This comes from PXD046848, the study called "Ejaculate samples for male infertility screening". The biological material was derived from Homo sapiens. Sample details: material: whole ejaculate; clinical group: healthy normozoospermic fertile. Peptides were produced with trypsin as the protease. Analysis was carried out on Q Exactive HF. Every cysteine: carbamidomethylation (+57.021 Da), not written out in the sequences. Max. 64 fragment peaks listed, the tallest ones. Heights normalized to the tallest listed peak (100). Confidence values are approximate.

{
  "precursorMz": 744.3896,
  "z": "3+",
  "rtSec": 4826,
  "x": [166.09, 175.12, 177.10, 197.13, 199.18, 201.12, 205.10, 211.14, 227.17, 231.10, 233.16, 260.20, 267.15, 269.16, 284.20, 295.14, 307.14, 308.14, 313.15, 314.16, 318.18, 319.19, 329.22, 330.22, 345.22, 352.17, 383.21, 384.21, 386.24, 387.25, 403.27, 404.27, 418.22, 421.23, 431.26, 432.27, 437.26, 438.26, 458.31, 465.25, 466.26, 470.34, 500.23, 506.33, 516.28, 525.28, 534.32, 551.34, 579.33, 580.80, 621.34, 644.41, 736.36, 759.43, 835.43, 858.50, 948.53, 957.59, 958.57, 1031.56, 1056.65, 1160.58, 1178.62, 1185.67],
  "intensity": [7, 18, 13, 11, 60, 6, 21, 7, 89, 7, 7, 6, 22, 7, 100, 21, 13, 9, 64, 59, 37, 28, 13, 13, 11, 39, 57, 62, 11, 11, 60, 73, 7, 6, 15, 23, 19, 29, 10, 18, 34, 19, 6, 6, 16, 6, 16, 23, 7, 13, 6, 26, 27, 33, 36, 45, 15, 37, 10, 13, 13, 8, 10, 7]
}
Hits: no confident match
Observed mass: 2230.147 Da